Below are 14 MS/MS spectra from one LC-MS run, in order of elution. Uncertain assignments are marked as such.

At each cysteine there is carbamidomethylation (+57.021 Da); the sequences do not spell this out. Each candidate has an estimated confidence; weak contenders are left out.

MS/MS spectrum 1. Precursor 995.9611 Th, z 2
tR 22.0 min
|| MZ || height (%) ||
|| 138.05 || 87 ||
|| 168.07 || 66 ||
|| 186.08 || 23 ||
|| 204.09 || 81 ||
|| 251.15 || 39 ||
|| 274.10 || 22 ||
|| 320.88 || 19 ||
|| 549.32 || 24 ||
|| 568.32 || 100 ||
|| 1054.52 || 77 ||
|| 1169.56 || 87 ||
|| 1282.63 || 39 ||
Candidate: SGETNGYLDGTQAEPAAGPR
Certainty: 0.60
Other candidates: another sequence or form 0.40
Observed mass: 1989.908 Da
Ion assignments:
| m/z | ion |
|---|---|
| 568.32 | y(6) |
| 1054.52 | y(11) |
| 1169.56 | y(12) |
| 1282.63 | y(13) |

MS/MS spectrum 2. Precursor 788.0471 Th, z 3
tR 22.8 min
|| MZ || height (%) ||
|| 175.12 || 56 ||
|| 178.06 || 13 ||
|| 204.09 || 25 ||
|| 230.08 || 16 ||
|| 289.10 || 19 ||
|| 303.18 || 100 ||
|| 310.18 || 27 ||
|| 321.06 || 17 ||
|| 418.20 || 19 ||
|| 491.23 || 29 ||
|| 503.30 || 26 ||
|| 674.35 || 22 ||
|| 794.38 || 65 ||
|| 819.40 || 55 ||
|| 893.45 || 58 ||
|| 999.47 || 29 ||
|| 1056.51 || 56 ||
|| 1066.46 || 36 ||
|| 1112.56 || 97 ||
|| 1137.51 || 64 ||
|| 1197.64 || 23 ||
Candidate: MVRPNQDGTLIASCSNDQTVR
Certainty: 0.90
Elemental formula: C94H160N32O35S2 | Mass error: +1.2 ppm | Taxon: Mus musculus | Observed mass: 2361.119 Da
Ion assignments:
| m/z | ion |
|---|---|
| 175.12 | y(1) |
| 230.08 | ND internal |
| 491.23 | b(9)-H2O(2+) |
| 503.30 | y(4) |
| 819.40 | y(7) |
| 999.47 | b(9) |
| 1066.46 | y(9) |
| 1112.56 | b(10) |
| 1137.51 | y(10) |

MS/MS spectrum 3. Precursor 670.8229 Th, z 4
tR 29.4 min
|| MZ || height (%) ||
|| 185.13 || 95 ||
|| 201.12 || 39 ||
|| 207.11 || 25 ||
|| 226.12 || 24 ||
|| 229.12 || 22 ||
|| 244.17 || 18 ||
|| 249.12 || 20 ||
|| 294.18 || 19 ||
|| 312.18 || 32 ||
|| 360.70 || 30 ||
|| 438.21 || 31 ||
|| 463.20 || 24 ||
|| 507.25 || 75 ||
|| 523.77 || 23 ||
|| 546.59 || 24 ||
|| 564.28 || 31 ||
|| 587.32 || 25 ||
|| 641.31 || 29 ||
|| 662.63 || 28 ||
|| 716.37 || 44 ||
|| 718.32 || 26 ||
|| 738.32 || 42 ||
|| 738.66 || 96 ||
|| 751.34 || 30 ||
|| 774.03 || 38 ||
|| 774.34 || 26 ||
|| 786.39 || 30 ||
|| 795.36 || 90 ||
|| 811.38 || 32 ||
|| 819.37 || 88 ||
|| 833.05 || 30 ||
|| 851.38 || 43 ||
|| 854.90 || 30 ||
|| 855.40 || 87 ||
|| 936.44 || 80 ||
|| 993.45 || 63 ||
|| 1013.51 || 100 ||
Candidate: AIIGLYNYAHEM(ox)THGASDREYPR
Certainty: 0.90
Elemental formula: C117H174N34O37S | Mass error: +4.7 ppm | Taxon: Mus musculus | Observed mass: 2679.262 Da
Ion assignments:
| m/z | ion |
|---|---|
| 185.13 | b(2) |
| 360.70 | y(5)(2+) |
| 564.28 | y(4) |
| 718.32 | y(12)(2+) |
| 738.32 | y(18)(3+) |
| 738.66 | y(18)(3+) M+1 |
| 774.34 | y(13)-NH3(2+) |
| 819.37 | y(14)-CH4SO(2+) |
| 851.38 | y(14)(2+) |

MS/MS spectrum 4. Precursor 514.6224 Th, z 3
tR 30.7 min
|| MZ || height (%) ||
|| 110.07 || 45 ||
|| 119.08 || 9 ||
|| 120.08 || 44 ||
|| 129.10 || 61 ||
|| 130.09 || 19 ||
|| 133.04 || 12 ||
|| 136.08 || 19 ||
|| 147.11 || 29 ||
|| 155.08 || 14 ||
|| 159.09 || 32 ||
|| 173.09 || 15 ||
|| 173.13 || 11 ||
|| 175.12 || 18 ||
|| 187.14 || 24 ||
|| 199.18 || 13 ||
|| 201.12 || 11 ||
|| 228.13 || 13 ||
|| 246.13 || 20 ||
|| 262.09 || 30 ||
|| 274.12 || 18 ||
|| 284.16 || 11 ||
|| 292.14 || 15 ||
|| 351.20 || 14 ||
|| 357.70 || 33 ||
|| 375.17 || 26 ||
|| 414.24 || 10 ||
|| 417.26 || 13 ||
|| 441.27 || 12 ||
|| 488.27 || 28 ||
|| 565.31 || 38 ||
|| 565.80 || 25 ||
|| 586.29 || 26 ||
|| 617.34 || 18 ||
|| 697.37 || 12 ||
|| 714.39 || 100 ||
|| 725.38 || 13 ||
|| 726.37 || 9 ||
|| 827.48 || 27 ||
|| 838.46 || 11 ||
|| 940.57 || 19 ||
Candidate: AGVTCIILPAENRK
Certainty: 0.99
Elemental formula: C66H116N20O20S | Mass error: +3.8 ppm | Taxon: Mus musculus | Observed mass: 1540.845 Da
Ion assignments:
| m/z | ion |
|---|---|
| 129.10 | y(1)-H2O |
| 130.09 | y(1)-NH3 |
| 133.04 | imm(C(cam)) |
| 147.11 | y(1) |
| 228.13 | b(3) |
| 357.70 | y(6)(2+) |
| 375.17 | TCI internal |
| 414.24 | y(7)(2+) |
| 417.26 | y(3) |
| 617.34 | y(5) |
| 697.37 | b(7)-H2O |
| 714.39 | y(6) |
| 827.48 | y(7) |
| 940.57 | y(8) |

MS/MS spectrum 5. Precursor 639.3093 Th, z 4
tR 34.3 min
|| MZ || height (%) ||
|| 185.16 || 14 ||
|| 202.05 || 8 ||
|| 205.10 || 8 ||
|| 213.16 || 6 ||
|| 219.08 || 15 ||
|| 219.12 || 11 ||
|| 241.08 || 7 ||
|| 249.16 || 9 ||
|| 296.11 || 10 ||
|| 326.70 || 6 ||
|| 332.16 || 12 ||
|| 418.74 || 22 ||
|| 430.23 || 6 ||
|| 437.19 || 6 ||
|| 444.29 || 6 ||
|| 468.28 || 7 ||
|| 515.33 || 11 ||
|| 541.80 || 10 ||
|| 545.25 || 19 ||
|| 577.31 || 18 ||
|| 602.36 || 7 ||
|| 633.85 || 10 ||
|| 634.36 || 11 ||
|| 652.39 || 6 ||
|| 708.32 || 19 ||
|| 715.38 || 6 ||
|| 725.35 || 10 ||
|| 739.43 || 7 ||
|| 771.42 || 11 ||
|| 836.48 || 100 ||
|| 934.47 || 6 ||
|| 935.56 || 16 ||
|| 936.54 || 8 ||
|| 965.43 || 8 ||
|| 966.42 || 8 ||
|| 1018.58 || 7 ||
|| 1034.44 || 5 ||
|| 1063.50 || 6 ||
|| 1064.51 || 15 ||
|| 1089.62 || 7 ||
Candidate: KSVDDYQECYLAM(ox)VPSHAVVAR
Certainty: 0.99
Elemental formula: C110H172N30O36S2 | Mass error: +3.5 ppm | Taxon: Bos taurus | Observed mass: 2553.208 Da
Ion assignments:
| m/z | ion |
|---|---|
| 219.08 | AM(ox) internal |
| 326.70 | y(6)(2+) |
| 332.16 | LAM(ox) internal |
| 418.74 | y(8)(2+) |
| 430.23 | b(4) |
| 437.19 | CYL internal |
| 444.29 | y(4) |
| 468.28 | y(9)(2+) |
| 515.33 | y(5) |
| 541.80 | y(10)(2+) |
| 545.25 | b(5) |
| 577.31 | y(11)(2+) |
| 633.85 | y(12)(2+) |
| 634.36 | y(12)(2+) M+1 |
| 652.39 | y(6) |
| 708.32 | b(6) |
| 715.38 | y(13)(2+) |
| 739.43 | y(7) |
| 836.48 | y(8) |
| 935.56 | y(9) |
| 965.43 | b(8) |
| 966.42 | b(8) M+1 |
| 1018.58 | y(10)-CH4SO |
| 1089.62 | y(11)-CH4SO |

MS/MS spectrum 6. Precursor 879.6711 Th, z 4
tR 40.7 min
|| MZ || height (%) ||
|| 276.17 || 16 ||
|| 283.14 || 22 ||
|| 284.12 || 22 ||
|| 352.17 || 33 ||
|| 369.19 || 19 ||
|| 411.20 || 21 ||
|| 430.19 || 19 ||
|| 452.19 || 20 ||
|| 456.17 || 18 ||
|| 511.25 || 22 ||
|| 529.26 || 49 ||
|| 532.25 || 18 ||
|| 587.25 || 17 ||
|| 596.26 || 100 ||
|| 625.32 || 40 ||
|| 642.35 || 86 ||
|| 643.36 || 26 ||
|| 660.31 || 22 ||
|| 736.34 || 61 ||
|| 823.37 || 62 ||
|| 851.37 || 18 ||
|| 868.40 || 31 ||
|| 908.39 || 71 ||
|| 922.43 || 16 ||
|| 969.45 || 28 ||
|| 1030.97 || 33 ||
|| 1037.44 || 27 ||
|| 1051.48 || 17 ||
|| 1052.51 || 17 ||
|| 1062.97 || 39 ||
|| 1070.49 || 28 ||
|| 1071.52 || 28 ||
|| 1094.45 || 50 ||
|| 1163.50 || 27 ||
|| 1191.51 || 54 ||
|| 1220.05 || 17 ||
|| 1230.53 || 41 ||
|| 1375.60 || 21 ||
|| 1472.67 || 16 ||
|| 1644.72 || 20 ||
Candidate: ADDKVLPGQQYVYVLHANEPSPGEGDSNCVTR
Certainty: 0.90
Elemental formula: C150H231N43O53S | Mass error: +3.7 ppm | Taxon: Mus musculus | Observed mass: 3514.655 Da
Ion assignments:
| m/z | ion |
|---|---|
| 276.17 | y(2) |
| 283.14 | PGQ internal |
| 284.12 | PGE internal |
| 411.20 | PGQQ internal |
| 430.19 | b(4) |
| 452.19 | HANE internal |
| 456.17 | PGEGD internal |
| 511.25 | b(5)-H2O |
| 529.26 | b(5) |
| 587.25 | y(11)-H2O(2+) |
| 596.26 | y(11)(2+) |
| 625.32 | b(6)-NH3 |
| 642.35 | b(6) |
| 736.34 | y(6) |
| 851.37 | y(7) |
| 908.39 | y(8) |
| 1037.44 | y(9) |
| 1094.45 | y(10) |
| 1191.51 | y(11) |
| 1375.60 | y(13) |

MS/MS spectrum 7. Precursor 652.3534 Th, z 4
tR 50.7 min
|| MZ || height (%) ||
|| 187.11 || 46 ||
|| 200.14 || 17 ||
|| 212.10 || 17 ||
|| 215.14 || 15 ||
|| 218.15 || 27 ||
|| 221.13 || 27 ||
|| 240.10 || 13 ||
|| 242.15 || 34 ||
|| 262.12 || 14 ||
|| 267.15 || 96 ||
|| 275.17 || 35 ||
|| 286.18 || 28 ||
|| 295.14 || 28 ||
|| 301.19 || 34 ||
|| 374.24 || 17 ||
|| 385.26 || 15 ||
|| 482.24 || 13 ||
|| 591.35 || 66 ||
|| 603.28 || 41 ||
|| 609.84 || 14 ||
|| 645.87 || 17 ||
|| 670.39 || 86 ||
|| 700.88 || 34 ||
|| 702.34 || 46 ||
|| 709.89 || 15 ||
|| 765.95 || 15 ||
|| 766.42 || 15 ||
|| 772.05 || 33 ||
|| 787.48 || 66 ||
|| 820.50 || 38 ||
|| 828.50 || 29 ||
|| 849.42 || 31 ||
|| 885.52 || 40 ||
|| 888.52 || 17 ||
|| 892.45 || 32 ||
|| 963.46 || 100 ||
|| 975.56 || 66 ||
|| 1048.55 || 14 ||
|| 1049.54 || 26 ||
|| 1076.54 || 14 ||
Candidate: STREEVFNILQAAYVSKPGANLAK
Certainty: 0.90
Elemental formula: C116H188N32O36 | Mass error: -0.7 ppm | Taxon: Mus musculus | Observed mass: 2605.384 Da
Ion assignments:
| m/z | ion |
|---|---|
| 200.14 | y(2)-H2O |
| 218.15 | y(2) |
| 603.28 | b(5) |
| 609.84 | y(12)(2+) |
| 670.39 | y(7) |
| 700.88 | y(14)-NH3(2+) |
| 702.34 | b(6) |
| 765.95 | y(15)(2+) |
| 849.42 | b(7) |
| 885.52 | y(9) |
| 963.46 | b(8) |
| 1048.55 | a(9) |
| 1076.54 | b(9) |

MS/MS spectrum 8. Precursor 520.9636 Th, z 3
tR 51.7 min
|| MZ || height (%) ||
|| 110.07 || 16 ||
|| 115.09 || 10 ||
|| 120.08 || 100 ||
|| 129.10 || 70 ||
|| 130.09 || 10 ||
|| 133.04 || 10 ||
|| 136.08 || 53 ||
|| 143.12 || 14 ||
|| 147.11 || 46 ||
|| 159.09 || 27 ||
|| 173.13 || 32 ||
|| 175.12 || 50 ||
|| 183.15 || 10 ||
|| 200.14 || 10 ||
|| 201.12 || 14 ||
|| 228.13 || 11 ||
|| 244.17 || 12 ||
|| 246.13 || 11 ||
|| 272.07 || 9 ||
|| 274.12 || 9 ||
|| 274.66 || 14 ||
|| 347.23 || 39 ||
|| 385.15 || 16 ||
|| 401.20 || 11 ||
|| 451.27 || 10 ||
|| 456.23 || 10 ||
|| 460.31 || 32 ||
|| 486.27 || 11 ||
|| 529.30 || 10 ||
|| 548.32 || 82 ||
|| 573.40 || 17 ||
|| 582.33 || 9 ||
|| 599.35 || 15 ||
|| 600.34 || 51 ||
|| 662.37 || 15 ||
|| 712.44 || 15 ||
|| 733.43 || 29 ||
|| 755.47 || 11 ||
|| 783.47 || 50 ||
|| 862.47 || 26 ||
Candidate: AKVTEAVECLLSLK
Certainty: 0.99
Elemental formula: C68H121N17O22S | Mass error: +6.2 ppm | Taxon: Mus musculus | Observed mass: 1559.869 Da
Ion assignments:
| m/z | ion |
|---|---|
| 129.10 | y(1)-H2O |
| 130.09 | y(1)-NH3 |
| 133.04 | imm(C(cam)) |
| 147.11 | y(1) |
| 200.14 | b(2) |
| 347.23 | y(3) |
| 401.20 | VTEA internal |
| 460.31 | y(4) |
| 529.30 | b(5) |
| 582.33 | b(6)-H2O |
| 600.34 | b(6) |
| 733.43 | y(6) |
| 862.47 | y(7) |

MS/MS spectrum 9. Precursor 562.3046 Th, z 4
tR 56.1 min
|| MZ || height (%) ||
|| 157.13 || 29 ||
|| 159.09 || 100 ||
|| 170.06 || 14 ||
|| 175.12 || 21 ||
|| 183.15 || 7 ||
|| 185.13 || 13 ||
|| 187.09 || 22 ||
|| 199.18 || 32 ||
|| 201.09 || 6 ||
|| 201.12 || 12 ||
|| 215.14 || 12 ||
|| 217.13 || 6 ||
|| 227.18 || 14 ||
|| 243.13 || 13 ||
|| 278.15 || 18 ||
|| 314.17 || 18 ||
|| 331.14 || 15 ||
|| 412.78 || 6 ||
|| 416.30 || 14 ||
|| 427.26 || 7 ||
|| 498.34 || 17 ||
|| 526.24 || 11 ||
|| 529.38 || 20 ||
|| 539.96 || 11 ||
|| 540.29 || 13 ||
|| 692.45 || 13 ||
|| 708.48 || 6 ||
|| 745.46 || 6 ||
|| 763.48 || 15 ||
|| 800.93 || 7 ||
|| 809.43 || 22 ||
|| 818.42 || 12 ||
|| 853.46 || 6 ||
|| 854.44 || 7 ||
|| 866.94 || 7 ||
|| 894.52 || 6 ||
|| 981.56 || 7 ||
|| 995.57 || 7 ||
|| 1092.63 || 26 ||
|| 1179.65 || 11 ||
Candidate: ILEALASSEDVHKLYWLMK
Certainty: 0.90
Elemental formula: C104H164N24O29S | Mass error: +3.4 ppm | Taxon: Mus musculus | Observed mass: 2245.189 Da
Ion assignments:
| m/z | ion |
|---|---|
| 159.09 | imm(W) |
| 199.18 | a(2) |
| 227.18 | b(2) |
| 278.15 | y(2) |
| 314.17 | LEA internal |
| 427.26 | b(4) |
| 818.42 | y(13)(2+) |
| 853.46 | y(6) |
| 981.56 | y(7) |

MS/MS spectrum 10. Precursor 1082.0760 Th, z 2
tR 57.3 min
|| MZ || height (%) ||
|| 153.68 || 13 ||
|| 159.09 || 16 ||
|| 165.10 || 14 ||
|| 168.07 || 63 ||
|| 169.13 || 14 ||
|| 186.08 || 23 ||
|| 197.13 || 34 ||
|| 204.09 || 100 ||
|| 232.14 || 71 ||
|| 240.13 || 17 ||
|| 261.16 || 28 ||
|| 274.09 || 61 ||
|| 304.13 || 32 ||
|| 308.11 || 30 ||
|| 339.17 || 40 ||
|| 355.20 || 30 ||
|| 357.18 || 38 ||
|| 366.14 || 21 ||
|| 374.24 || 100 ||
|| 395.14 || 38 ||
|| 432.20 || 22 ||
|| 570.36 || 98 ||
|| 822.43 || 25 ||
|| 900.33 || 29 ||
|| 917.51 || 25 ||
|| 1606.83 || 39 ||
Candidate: FCSLPEKGTLIEAFPVLGGK
Certainty: 0.90
Elemental formula: C100H159N23O28S | Mass error: -3.3 ppm | Taxon: Mus musculus | Observed mass: 2162.137 Da
Ion assignments:
| m/z | ion |
|---|---|
| 261.16 | y(3) |
| 308.11 | b(2) |
| 355.20 | PEK internal |
| 374.24 | y(4) |
| 395.14 | b(3) |
| 570.36 | y(6) |
| 917.51 | y(9) |

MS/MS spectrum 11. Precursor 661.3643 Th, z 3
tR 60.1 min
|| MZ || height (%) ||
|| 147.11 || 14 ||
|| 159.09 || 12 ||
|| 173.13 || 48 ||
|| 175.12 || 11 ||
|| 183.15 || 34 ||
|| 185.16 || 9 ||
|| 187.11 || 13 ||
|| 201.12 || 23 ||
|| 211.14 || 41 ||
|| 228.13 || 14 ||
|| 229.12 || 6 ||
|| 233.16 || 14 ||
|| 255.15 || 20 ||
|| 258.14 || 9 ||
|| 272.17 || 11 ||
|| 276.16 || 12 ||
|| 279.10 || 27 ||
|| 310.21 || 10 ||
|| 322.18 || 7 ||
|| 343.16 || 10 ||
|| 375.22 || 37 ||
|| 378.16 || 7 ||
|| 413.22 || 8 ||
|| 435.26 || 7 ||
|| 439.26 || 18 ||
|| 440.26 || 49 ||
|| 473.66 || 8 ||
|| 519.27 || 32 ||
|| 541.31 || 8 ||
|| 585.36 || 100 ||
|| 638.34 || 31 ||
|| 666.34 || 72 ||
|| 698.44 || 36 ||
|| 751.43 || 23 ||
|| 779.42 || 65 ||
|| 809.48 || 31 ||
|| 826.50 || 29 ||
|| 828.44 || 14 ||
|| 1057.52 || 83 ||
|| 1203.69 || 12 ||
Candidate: SRFQFLYDVQLPIVEK
Certainty: 0.99
Elemental formula: C94H144N22O25 | Mass error: +1.9 ppm | Taxon: Mus musculus | Observed mass: 1981.071 Da
Ion assignments:
| m/z | ion |
|---|---|
| 147.11 | y(1) |
| 183.15 | LP-CO internal |
| 201.12 | VE-CO internal |
| 211.14 | LP internal |
| 228.13 | VQ internal |
| 229.12 | VE internal |
| 258.14 | y(2)-H2O |
| 276.16 | y(2) |
| 279.10 | YD internal |
| 310.21 | PIV internal |
| 343.16 | DVQ internal |
| 375.22 | y(3) |
| 378.16 | YDV internal |
| 439.26 | PIVE internal |
| 519.27 | b(4) |
| 585.36 | y(5) |
| 638.34 | a(5) |
| 666.34 | b(5) |
| 698.44 | y(6) |
| 751.43 | a(6) |
| 779.42 | b(6) |
| 809.48 | y(7)-NH3 |
| 826.50 | y(7) |

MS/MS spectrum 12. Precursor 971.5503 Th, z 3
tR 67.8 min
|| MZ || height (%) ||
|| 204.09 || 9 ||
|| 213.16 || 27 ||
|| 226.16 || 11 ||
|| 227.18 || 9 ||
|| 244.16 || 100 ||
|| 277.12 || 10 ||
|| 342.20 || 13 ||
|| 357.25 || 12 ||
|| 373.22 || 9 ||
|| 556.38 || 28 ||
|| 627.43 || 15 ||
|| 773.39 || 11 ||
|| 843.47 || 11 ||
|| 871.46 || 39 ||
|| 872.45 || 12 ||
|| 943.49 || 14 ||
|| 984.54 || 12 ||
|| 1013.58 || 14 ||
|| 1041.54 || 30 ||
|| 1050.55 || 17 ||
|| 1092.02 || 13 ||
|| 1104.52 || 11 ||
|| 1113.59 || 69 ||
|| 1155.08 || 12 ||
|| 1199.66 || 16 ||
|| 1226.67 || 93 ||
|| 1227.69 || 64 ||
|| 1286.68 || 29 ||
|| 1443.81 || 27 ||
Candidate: RVAESTQVLELPFKGDDITMVLILPK
Certainty: 0.90
Elemental formula: C132H222N32O39S | Mass error: +6.8 ppm | Taxon: Bos taurus | Observed mass: 2911.629 Da
Ion assignments:
| m/z | ion |
|---|---|
| 213.16 | VL internal |
| 226.16 | y(2)-H2O |
| 227.18 | LI internal |
| 244.16 | y(2) |
| 342.20 | VLE internal |
| 357.25 | y(3) |
| 373.22 | PFK internal |
| 843.47 | a(8) |
| 871.46 | b(8) |
| 943.49 | b(17)(2+) |
| 984.54 | b(9) |
| 1041.54 | b(19)-H2O(2+) |
| 1050.55 | b(19)(2+) |
| 1113.59 | b(10) |
| 1226.67 | b(11) |

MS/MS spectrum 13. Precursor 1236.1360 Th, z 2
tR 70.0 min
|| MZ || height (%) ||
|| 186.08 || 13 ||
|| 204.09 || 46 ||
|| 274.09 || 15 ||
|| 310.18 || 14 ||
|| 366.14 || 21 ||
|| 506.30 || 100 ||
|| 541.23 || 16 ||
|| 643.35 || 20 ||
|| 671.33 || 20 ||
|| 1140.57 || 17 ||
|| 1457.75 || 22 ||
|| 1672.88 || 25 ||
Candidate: KYLTQVDILPQDEEYFKDAR
Certainty: 0.40
Other candidates: another sequence or form 0.60
Observed mass: 2470.257 Da
Ion assignments:
| m/z | ion |
|---|---|
| 506.30 | b(4) |
| 1140.57 | b(19)-NH3(2+) |
| 1672.88 | b(14) |

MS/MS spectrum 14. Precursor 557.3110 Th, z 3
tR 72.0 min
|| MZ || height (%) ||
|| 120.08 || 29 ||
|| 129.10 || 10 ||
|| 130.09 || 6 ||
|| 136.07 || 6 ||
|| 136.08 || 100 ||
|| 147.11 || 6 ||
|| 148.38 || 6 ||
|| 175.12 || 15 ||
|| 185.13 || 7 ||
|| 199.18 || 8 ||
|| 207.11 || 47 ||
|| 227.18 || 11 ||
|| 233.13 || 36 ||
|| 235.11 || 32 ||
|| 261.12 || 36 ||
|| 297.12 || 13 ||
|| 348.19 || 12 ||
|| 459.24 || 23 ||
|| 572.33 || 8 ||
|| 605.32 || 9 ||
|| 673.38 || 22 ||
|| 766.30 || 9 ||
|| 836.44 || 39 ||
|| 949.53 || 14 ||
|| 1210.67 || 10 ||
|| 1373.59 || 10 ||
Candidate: YALLPYLYTLFHR
Certainty: 0.99
Elemental formula: C84H120N18O18 | Mass error: +5.0 ppm | Taxon: Mus musculus | Observed mass: 1668.911 Da
Ion assignments:
| m/z | ion |
|---|---|
| 120.08 | imm(F) |
| 136.08 | imm(Y) |
| 175.12 | y(1) |
| 185.13 | AL internal |
| 199.18 | LL-CO internal |
| 207.11 | a(2) |
| 227.18 | LL internal |
| 233.13 | PY-CO internal |
| 235.11 | b(2) |
| 261.12 | PY internal |
| 348.19 | b(3) |
| 459.24 | y(3) |
| 572.33 | y(4) |
| 605.32 | y(9)(2+) |
| 673.38 | y(5) |
| 836.44 | y(6) |
| 949.53 | y(7) |

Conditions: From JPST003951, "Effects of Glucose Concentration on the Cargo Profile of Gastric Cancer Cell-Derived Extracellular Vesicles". The sample was obtained from Mus musculus. Sample details: strain: GAN-KP gastric cancer cells; material: extracellular vesicles from conditioned medium. Protease used: trypsin. Instrument | Q Exactive.